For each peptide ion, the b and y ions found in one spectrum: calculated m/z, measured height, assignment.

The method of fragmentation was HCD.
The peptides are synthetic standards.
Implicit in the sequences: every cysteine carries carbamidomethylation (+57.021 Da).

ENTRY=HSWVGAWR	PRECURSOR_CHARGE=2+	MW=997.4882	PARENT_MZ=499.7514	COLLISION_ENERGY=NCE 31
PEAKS
> 175.119=14 (y1)
> 225.098=55 (b2)
> 361.198=2 (y2)
> 411.178=8 (b3)
> 432.235=2 (y3)
> 489.257=27 (y4)
> 510.246=3 (b4)
> 588.325=30 (y5)
> 638.305=3 (b6)
> 774.405=74 (y6)
> 861.437=100 (y7)

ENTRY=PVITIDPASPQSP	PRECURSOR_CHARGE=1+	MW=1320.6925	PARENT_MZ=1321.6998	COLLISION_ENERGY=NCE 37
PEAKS
> 116.071=5 (y1)
> 197.128=100 (b2)
> 203.103=4 (y2)
> 310.213=46 (b3)
> 331.161=4 (y3)
> 411.260=30 (b4)
> 428.214=17 (y4)
> 515.246=3 (y5)
> 524.344=2 (b5)
> 586.283=1 (y6)
> 639.371=11 (b6)
> 683.336=3 (y7)
> 736.424=1 (b7)

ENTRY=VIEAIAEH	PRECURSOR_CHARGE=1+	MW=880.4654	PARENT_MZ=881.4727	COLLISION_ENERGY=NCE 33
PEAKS
> 156.077=75 (y1)
> 213.160=34 (b2)
> 285.119=34 (y2)
> 342.202=41 (b3)
> 356.156=70 (y3)
> 413.239=100 (b4)
> 469.241=21 (y4)
> 526.324=23 (b5)
> 540.278=24 (y5)
> 597.361=17 (b6)
> 669.320=9 (y6)
> 726.403=10 (b7)

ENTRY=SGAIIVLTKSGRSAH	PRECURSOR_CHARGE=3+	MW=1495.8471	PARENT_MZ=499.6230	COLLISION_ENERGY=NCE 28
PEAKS
> 145.061=19 (b2)
> 156.077=8 (y1)
> 216.098=30 (b3)
> 307.654=1 (y6++)
> 329.182=16 (b4)
> 371.701=3 (y7++)
> 422.225=9 (y8++)
> 442.266=4 (b5)
> 478.767=21 (y9++)
> 527.268=2 (y5)
> 528.301=50 (y10++)
> 541.334=2 (b6)
> 584.844=100 (y11++)
> 614.300=8 (y6)
> 641.385=41 (y12++)
> 676.904=24 (y13++)
> 705.415=16 (y14++)
> 742.395=3 (y7)
> 843.443=4 (y8)
> 956.527=2 (y9)

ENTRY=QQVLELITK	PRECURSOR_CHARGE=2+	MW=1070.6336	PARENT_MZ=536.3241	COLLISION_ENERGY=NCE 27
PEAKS
> 147.113=15 (y1)
> 248.160=47 (y2)
> 257.124=20 (b2)
> 356.193=3 (b3)
> 358.731=3 (y6++)
> 361.245=19 (y3)
> 408.265=12 (y7++)
> 474.329=49 (y4)
> 598.320=1 (b5)
> 603.371=79 (y5)
> 711.404=2 (b6)
> 716.455=100 (y6)
> 815.524=76 (y7)
> 824.488=1 (b7)
> 925.535=1 (b8)
> 943.582=4 (y8)

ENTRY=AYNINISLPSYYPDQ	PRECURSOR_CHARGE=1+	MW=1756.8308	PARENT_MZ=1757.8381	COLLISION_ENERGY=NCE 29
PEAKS
> 147.076=3 (y1)
> 235.108=2 (b2)
> 262.103=3 (y2)
> 349.151=8 (b3)
> 359.156=65 (y3)
> 462.235=8 (b4)
> 522.219=24 (y4)
> 576.278=9 (b5)
> 685.283=4 (y5)
> 689.362=20 (b6)
> 772.315=1 (y6)
> 776.394=11 (b7)
> 869.368=100 (y7)
> 889.478=15 (b8)
> 982.452=15 (y8)
> 1069.484=5 (y9)
> 1236.626=3 (b11)
> 1399.689=5 (b12)